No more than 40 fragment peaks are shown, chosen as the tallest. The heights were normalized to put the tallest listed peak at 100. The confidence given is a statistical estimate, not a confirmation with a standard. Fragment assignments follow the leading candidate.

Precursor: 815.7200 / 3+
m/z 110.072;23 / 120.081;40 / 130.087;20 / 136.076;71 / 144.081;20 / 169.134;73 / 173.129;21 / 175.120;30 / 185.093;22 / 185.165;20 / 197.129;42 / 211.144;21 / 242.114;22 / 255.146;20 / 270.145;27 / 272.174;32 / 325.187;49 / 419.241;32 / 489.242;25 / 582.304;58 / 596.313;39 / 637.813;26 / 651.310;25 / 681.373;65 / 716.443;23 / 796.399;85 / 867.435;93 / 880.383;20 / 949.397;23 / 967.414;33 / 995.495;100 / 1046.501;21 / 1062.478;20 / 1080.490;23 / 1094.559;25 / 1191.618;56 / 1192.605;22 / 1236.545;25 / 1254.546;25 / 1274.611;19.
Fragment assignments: 175.120 y1; 272.174 y2; 419.241 y3; 582.304 y4; 681.373 y5; 796.399 y6; 867.435 y7; 995.495 y8; 1094.559 y9; 1191.618 y10; 596.313 y10²⁺; 651.310 b6; 880.383 b8; 967.414 b9; 1080.490 b10; 255.146 y2-NH3; 489.242 y8-H2O²⁺; 949.397 b9-H2O; 1062.478 b10-H2O; 1236.545 b12-H2O; 169.134 int PV-CO; 185.093 int SP; 197.129 int PV; 325.187 int PVQ; 110.072 Imm-H; 120.081 Imm-F; 136.076 Imm-Y
Sequence: LDDGHLNN[Deamidated]SLSSPVQADVYFPR
Conf.: 55%
Could also be: LDDGHLN[Deamidated]NSLSSPVQADVYFPR (confidence 35%)
Protein match: Galectin-related protein (LGALSL, Q3ZCW2)
Neutral mass: 2444.138 Da

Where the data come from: This one is from Homo sapiens. Sample conditions: material: prostate tissue, formalin-fixed paraffin-embedded; method: Super-SILAC spike-in standard, SAX fractionation, Q Exactive; extract: whole cell protein extract, FASP digest. Proteins were digested with trypsin. Precursor fragmentation: HCD.